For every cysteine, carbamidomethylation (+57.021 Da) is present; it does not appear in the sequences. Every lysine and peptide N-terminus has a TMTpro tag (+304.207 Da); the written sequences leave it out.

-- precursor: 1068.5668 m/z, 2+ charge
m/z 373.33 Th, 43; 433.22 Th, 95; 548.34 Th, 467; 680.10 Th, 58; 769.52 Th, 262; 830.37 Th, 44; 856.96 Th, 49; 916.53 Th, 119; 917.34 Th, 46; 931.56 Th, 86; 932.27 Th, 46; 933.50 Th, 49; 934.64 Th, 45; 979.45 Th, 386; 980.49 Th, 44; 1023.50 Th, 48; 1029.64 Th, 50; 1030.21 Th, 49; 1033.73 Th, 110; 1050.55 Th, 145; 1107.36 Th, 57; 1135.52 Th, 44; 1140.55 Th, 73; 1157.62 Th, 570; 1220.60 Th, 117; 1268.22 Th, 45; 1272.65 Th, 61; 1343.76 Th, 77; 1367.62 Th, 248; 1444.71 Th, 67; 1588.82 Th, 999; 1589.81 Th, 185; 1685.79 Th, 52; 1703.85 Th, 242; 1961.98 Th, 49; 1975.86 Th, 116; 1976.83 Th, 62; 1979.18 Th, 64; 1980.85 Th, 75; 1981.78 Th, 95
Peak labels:
373.33 → y3 +VVR
769.52 → y7
916.53 → y8 +F
1029.64 → y9 +I
1157.62 → y10 +Q
1272.65 → y11 +D
1343.76 → y12 +A
1444.71 → y13 +T
1588.82 → y15 +GS
1703.85 → y16 +D
433.22 → b1 +Q
548.34 → b2 +D
979.45 → b7
1220.60 → b9 +QI
1367.62 → b10 +F
1961.98 → b16
1140.55 → y10-17
1685.79 → y16-18
917.34 → y8+i
980.49 → b7+i
1589.81 → y15+i
Best match: QDGSTADQIFPVAEVVR (99%)
Molecular formula: C87[13C]7H151N23[15N]2O31
Monoisotopic mass: 2135.1183 Da
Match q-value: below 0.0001

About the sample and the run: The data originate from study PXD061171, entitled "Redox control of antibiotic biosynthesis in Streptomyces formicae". Species sampled: Streptomyces formicae. Experimental condition: material: whole-cell biomass; medium: SFM agar; time: 5 days growth. Protein cleavage by trypsin. Mass spectrometer Orbitrap Eclipse, fragmentation CID. Expect fragment mass errors of up to 0.5 m/z.